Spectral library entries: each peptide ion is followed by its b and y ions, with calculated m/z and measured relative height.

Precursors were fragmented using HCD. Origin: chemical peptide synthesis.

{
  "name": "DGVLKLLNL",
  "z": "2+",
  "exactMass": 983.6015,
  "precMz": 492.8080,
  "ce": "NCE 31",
  "peaks": [[713.4920,100,"y(6)"],[272.1241,73,"b(3)"],[600.4079,43,"y(5)"],[132.1019,42,"y(1)"],[246.1448,38,"y(2)"],[739.4713,35,"b(7)"],[626.3872,32,"b(6)"],[173.0557,27,"b(2)"],[853.5142,19,"b(8)"],[385.2082,16,"b(4)"],[513.3031,10,"b(5)"],[359.2289,6,"y(3)"],[472.3130,6,"y(4)"],[812.5604,5,"y(7)"],[406.7838,3,"y(7)^2"]]
}

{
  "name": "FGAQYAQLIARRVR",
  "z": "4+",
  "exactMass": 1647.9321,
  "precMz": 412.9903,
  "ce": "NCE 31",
  "peaks": [[623.3806,100,"y(10)^2"],[541.8489,66,"y(9)^2"],[501.2952,38,"y(13)^3"],[506.3304,31,"y(8)^2"],[687.4099,29,"y(11)^2"],[205.0972,25,"b(2)"],[415.9228,17,"y(10)^3"],[442.3011,17,"y(7)^2"],[458.6090,13,"y(11)^3"],[175.1190,11,"y(1)"],[385.7590,9,"y(6)^2"],[361.5684,8,"y(9)^3"],[276.1343,5,"b(3)"],[404.1928,4,"b(4)"],[329.2170,3,"y(5)^2"],[567.2562,3,"b(5)"],[274.1874,2,"y(2)"],[337.8893,2,"y(8)^3"],[295.2031,1,"y(7)^3"]]
}

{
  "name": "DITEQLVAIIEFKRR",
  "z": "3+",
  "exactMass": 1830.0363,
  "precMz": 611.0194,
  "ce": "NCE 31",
  "peaks": [[801.9699,100,"y(13)^2"],[686.9248,34,"y(11)^2"],[751.4461,26,"y(12)^2"],[622.8955,17,"y(10)^2"],[229.1183,15,"b(2)"],[566.3535,12,"y(9)^2"],[516.8193,6,"y(8)^2"],[175.1190,4,"y(1)"],[330.1660,4,"b(3)"],[481.3007,1,"y(7)^2"],[606.3834,1,"y(4)"]]
}

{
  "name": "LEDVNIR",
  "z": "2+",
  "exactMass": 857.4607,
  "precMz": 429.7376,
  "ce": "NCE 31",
  "peaks": [[616.3413,100,"y(5)"],[745.3839,52,"y(6)"],[501.3144,31,"y(4)"],[243.1339,15,"b(2)"],[175.1190,11,"y(1)"],[402.2459,11,"y(3)"],[358.1609,5,"b(3)"],[288.2030,3,"y(2)"]]
}

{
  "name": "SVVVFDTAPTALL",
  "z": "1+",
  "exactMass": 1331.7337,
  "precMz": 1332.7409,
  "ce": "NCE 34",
  "peaks": [[286.1761,100,"b(3)"],[514.3235,51,"y(5)"],[385.2445,40,"b(4)"],[187.1077,33,"b(2)"],[245.1860,7,"y(2)"],[532.3130,6,"b(5)"],[585.3607,6,"y(6)"],[748.3876,5,"b(7)"],[316.2231,4,"y(3)"],[417.2708,2,"y(4)"],[647.3399,2,"b(6)"],[819.4247,2,"b(8)"]]
}

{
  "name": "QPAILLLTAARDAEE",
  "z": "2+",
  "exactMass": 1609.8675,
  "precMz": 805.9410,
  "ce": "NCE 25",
  "peaks": [[975.4742,100,"y(9)"],[862.3901,94,"y(8)"],[1088.5582,82,"y(10)"],[1201.6423,64,"y(11)"],[761.3424,42,"y(7)"],[148.0604,36,"y(1)"],[690.3053,29,"y(6)"],[277.1030,24,"y(2)"],[619.2682,18,"y(5)"],[410.2398,16,"b(4)"],[636.4079,16,"b(6)"],[523.3239,15,"b(5)"],[348.1401,11,"y(3)"],[1385.7634,10,"y(13)"],[297.1557,9,"b(3)"],[749.4920,9,"b(7)"],[1314.7263,9,"y(12)"],[226.1186,8,"b(2)"]]
}

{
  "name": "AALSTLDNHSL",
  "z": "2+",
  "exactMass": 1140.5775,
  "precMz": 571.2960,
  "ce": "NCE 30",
  "peaks": [[886.4265,100,"y(8)"],[799.3945,51,"y(7)"],[143.0815,42,"b(2)"],[585.2627,42,"y(5)"],[698.3468,39,"y(6)"],[256.1656,36,"b(3)"],[999.5106,23,"y(9)"],[356.1928,18,"y(3)"],[343.1976,15,"b(4)"],[470.2358,15,"y(4)"],[500.2589,9,"y(9)^2"],[132.1019,7,"y(1)"],[400.2009,5,"y(7)^2"],[219.1339,4,"y(2)"],[443.7169,4,"y(8)^2"],[110.0706,3,"Imm-H"],[349.6770,3,"y(6)^2"],[444.2453,3,"b(5)"]]
}

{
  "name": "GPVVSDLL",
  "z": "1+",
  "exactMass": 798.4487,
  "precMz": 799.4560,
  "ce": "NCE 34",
  "peaks": [[254.1499,100,"b(3)"],[353.2183,48,"b(4)"],[668.3614,40,"b(7)"],[555.2773,31,"b(6)"],[155.0815,24,"b(2)"],[440.2504,18,"b(5)"],[546.3134,13,"y(5)"],[245.1860,8,"y(2)"],[447.2449,4,"y(4)"],[360.2129,3,"y(3)"]]
}

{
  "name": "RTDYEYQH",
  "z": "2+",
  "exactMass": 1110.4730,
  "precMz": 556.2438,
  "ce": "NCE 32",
  "peaks": [[156.0768,100,"y(1)"],[956.4108,68,"b(7)"],[665.2889,52,"b(5)"],[828.3522,43,"b(6)"],[373.1830,18,"b(3)"],[536.2463,10,"b(4)"],[284.1353,5,"y(2)"],[447.1987,5,"y(3)"],[739.3046,3,"y(5)"]]
}

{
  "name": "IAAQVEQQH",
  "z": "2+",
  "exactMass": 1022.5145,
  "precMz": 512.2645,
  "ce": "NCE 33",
  "peaks": [[185.1284,100,"b(2)"],[640.3049,75,"y(5)"],[541.2365,50,"y(4)"],[839.4006,48,"y(7)"],[156.0768,45,"y(1)"],[910.4377,32,"y(8)"],[412.1939,22,"y(3)"],[284.1353,19,"y(2)"],[256.1656,16,"b(3)"],[768.3635,11,"y(6)"],[384.2242,9,"b(4)"],[384.6854,3,"y(6)^2"],[420.2039,2,"y(7)^2"],[483.2926,2,"b(5)"],[320.6561,1,"y(5)^2"]]
}

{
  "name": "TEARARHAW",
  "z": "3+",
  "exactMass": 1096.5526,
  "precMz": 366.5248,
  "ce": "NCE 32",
  "peaks": [[498.7597,100,"y(8)^2"],[434.2385,95,"y(7)^2"],[205.0972,34,"y(1)"],[343.1906,22,"b(6)^2"],[411.7201,18,"b(7)^2"],[447.2386,16,"b(8)^2"],[685.3740,13,"b(6)"],[276.1343,12,"y(2)"],[640.3314,10,"y(5)"],[231.0975,8,"b(2)"],[413.1932,7,"y(3)"],[398.7199,6,"y(6)^2"],[458.2358,5,"b(4)"],[569.2943,3,"y(4)"]]
}